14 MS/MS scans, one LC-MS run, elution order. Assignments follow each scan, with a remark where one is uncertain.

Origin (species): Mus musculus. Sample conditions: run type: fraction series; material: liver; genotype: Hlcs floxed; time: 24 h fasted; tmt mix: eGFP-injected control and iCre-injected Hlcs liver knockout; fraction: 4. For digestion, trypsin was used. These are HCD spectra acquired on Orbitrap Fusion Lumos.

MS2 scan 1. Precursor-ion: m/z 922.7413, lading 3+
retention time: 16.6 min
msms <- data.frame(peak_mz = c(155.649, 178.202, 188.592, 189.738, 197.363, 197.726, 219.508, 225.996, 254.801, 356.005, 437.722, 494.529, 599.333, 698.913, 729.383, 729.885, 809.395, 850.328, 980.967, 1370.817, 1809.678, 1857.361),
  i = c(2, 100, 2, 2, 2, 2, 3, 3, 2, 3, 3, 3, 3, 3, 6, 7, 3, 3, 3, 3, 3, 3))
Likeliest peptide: unidentified

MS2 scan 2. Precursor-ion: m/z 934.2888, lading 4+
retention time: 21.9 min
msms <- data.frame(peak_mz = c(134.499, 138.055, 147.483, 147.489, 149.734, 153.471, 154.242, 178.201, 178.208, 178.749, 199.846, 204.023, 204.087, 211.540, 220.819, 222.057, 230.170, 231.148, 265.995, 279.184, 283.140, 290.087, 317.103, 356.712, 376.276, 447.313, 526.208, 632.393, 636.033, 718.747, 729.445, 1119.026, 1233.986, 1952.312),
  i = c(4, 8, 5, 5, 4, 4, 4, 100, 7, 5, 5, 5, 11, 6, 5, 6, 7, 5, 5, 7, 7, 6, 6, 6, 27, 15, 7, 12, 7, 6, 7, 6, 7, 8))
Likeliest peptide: unassigned

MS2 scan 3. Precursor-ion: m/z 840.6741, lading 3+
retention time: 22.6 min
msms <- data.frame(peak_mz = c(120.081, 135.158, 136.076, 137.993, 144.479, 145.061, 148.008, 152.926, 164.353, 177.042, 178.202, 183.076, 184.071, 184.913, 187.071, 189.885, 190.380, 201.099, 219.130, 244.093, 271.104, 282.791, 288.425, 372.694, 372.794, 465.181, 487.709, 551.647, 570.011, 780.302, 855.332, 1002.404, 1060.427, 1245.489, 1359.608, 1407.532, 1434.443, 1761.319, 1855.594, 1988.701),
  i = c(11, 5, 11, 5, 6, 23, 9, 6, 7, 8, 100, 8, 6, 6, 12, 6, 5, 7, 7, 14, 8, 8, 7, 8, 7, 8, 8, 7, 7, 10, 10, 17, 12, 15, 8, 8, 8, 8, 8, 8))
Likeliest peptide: no reliable match

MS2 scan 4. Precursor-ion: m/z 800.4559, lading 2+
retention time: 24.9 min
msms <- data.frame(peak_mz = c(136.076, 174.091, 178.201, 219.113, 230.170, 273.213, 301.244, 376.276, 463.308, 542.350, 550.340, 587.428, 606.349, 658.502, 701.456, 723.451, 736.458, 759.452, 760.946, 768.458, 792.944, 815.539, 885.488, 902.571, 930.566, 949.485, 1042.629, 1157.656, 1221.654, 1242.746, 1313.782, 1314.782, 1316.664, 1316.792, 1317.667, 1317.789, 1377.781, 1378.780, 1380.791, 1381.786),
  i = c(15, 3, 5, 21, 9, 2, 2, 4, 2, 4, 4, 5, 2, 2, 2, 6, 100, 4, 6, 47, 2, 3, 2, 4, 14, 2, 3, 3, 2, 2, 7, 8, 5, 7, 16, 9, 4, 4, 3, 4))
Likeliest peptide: (tmt)-K(tmt)VEDM(ox)M(ox)K(tmt) 90%
Error: -0.5 ppm
Explained intensity: 26%
Source protein: Elongation factor 2 (Eef2, P58252)
Location: 252-258
Taxon: Mus musculus
Fragment ions: 376.28 = y1, 587.43 = b1, 815.54 = b3, 930.57 = b4, 606.35 = y3-CH4SO, 949.49 = y6-CH4SO, 658.50 = a2, 902.57 = a4, 768.46 = prec-CH4SO 2+, 230.17 = whole tag

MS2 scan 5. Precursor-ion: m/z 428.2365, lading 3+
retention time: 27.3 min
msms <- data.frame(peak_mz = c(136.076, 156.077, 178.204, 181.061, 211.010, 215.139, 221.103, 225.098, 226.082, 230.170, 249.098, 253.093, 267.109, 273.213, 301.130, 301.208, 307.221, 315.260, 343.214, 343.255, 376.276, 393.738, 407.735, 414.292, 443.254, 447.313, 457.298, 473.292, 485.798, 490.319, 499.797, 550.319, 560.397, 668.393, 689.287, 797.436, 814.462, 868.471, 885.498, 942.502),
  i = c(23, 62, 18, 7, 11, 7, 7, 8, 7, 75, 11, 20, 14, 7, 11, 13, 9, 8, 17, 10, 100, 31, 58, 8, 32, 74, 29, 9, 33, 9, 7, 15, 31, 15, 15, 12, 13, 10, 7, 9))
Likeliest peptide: unidentified

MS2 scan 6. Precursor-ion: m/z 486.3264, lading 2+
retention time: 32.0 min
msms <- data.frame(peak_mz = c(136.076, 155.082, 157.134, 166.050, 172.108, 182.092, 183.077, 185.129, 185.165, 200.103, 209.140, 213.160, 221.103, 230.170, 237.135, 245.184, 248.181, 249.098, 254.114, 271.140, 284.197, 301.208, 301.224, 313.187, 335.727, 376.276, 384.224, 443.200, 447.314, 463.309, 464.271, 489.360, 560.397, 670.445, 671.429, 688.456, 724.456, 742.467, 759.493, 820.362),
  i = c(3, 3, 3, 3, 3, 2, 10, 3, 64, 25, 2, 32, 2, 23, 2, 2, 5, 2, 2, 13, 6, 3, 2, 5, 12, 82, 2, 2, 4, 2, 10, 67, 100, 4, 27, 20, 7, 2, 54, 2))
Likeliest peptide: unidentified

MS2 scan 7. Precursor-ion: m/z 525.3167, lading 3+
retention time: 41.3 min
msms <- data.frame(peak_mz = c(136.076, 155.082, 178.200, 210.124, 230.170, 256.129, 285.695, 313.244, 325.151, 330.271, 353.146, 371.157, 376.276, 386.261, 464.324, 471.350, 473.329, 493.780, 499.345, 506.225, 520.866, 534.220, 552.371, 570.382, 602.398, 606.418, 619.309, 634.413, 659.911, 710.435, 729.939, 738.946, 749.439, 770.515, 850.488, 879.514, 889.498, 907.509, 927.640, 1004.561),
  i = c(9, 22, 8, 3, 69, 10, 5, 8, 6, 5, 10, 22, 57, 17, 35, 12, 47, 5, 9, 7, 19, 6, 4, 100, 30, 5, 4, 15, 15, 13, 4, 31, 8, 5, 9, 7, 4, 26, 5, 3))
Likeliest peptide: none found

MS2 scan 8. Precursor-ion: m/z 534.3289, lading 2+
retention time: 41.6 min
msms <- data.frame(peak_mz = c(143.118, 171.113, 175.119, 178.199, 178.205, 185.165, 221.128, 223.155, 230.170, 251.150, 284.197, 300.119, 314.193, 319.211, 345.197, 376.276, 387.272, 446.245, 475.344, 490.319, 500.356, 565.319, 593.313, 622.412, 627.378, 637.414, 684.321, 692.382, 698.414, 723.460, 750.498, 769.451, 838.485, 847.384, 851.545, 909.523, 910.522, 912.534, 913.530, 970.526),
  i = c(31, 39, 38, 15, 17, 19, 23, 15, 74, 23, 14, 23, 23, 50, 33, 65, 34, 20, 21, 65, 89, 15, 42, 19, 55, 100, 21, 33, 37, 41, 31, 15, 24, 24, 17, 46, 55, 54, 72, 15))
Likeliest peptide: unidentified

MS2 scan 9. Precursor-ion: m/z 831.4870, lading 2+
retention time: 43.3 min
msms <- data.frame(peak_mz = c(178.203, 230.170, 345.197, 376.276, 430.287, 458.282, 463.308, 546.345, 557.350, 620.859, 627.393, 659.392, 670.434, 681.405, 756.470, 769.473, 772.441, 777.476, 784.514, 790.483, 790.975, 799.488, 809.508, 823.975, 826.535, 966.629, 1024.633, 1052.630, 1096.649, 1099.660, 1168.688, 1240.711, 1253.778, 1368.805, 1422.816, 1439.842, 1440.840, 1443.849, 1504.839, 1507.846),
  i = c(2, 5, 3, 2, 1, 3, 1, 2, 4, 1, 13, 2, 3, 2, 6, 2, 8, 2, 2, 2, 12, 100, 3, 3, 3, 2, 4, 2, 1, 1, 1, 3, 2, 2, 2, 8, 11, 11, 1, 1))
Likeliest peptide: (tmt)-DIVLRPEM(ox)SK(tmt) 90%
Error: +0.4 ppm
Explained intensity: 67%
Source protein: Bifunctional epoxide hydrolase 2 (Ephx2, P34914)
Location: 495-504
Taxon: Mus musculus
Fragment ions: 376.28 = y1, 463.31 = y2, 659.39 = y9 2+, 345.20 = b1, 458.28 = b2, 557.35 = b3, 670.43 = b4, 826.54 = b5, 1052.63 = b7, 546.35 = y3-CH4SO, 772.44 = y5-CH4SO, 1253.78 = y9-CH4SO, 627.39 = y9-CH4SO 2+, 809.51 = b5-NH3, 430.29 = a2, 1024.63 = a7, 799.49 = prec-CH4SO 2+, 230.17 = whole tag

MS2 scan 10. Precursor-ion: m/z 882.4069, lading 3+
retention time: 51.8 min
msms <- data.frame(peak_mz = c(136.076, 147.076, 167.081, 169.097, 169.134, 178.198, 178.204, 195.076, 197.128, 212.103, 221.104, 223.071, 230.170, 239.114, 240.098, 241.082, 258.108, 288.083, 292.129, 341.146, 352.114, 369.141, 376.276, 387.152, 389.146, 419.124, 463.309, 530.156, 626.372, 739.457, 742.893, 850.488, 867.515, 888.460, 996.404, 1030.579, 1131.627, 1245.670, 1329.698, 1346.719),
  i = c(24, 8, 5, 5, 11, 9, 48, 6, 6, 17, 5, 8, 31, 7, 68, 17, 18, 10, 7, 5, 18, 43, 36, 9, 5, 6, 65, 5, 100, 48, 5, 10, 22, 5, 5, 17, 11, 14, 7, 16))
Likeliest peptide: none found

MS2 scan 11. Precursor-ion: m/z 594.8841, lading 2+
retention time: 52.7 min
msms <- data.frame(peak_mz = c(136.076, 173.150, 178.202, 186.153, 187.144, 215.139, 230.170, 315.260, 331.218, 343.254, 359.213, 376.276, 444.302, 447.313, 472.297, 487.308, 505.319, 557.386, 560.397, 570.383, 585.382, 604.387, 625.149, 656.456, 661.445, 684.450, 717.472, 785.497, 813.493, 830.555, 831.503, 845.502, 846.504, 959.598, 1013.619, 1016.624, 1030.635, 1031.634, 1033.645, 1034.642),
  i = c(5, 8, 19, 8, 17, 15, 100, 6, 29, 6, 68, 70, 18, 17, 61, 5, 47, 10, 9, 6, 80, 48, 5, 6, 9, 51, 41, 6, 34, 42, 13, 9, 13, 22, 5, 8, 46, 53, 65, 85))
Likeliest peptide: not identified

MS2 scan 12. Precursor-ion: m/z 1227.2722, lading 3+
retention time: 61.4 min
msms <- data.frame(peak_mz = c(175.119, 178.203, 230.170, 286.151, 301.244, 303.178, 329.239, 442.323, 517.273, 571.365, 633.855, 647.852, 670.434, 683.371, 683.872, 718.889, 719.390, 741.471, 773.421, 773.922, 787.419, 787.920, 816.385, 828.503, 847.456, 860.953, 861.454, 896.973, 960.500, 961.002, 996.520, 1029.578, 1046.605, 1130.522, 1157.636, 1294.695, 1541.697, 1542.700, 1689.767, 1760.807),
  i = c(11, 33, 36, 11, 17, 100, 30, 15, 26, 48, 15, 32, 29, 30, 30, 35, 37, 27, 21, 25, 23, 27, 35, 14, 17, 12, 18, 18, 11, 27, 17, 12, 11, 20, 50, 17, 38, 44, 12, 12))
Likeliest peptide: none found
Seems to contain ions of: (tmt)-VLEVASGSGQHAAHFAQAFPNAEWQPSDVDQR, charge 3, m/z 1226.94; its peaks: 175.12 = y1, 303.18 = y2, 442.32 = b2, 517.27 = y4, 571.37 = b3, 670.43 = b4, 741.47 = b5, 816.39 = y7, 828.50 = b6, 1029.58 = b9, 1130.52 = y9, 1157.64 = b10, 1294.70 = b11, 1541.70 = y13

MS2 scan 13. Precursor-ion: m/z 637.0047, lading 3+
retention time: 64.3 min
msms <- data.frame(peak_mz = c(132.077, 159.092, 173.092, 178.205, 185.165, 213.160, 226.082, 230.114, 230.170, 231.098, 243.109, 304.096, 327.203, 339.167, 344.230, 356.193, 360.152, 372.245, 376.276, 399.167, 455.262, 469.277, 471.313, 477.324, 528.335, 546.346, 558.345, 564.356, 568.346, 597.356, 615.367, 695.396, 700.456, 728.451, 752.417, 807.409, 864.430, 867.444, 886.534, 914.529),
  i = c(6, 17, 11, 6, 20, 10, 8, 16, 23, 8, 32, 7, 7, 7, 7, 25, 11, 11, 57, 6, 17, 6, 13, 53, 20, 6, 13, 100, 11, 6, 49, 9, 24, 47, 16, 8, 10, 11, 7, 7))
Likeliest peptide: none found

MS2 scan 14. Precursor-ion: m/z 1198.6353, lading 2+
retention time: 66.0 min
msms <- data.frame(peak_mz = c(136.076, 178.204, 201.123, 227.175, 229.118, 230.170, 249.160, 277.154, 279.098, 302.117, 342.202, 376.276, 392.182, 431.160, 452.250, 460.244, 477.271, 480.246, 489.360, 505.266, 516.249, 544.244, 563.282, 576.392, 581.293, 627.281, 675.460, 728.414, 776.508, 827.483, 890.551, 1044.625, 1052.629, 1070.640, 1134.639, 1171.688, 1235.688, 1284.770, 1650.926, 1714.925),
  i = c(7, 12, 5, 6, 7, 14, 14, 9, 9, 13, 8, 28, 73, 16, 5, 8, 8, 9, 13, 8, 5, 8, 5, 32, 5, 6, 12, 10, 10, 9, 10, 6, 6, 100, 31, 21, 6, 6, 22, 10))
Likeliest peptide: unknown